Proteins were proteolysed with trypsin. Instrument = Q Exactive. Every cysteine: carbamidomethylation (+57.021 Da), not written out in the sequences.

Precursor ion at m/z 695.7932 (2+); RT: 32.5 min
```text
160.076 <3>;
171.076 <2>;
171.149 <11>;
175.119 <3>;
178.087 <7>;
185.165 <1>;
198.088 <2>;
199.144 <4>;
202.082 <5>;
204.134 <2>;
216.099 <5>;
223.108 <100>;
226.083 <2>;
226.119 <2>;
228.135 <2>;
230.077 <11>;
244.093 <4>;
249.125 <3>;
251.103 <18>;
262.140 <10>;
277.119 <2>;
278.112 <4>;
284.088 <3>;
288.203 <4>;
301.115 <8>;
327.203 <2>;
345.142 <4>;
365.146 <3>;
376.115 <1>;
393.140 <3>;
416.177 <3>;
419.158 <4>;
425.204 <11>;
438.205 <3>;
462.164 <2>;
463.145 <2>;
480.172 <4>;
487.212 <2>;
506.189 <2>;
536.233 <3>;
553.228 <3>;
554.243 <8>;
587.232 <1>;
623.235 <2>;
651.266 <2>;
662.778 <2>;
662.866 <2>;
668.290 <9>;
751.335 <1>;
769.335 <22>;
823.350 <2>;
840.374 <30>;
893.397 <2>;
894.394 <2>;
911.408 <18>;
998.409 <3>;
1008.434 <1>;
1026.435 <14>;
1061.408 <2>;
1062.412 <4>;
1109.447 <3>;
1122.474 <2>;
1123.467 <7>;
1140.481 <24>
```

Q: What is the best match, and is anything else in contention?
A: {"SYNDAATNEYDK": "very high"}

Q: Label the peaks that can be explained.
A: 223.108 a2, 840.374 y7, 1140.481 y10, 769.335 y6, 911.408 y8, 251.103 b2, 1026.435 y9, 230.077 int(ND), 425.204 y3, 262.140 y2, 668.290 y5, 301.115 int(NDA), 554.243 y4, 1123.467 y10-NH3, 202.082 int(ND-CO), 216.099 int(TN), 244.093 int(NE), 480.172 b4, 278.112 int(YN), 345.142 int(TNE), 393.140 int(YND), 365.146 b3, 536.233 y4-H2O, 416.177 int(ATNE), 651.266 y5-NH3, 894.394 y8-NH3, 462.164 b4-H2O, 1122.474 y10-H2O, 823.350 y7-NH3, 893.397 y8-H2O, 463.145 b4-NH3, 198.088 int(TN-H2O), 226.083 int(NE-H2O), 751.335 y6-H2O, 1008.434 y9-H2O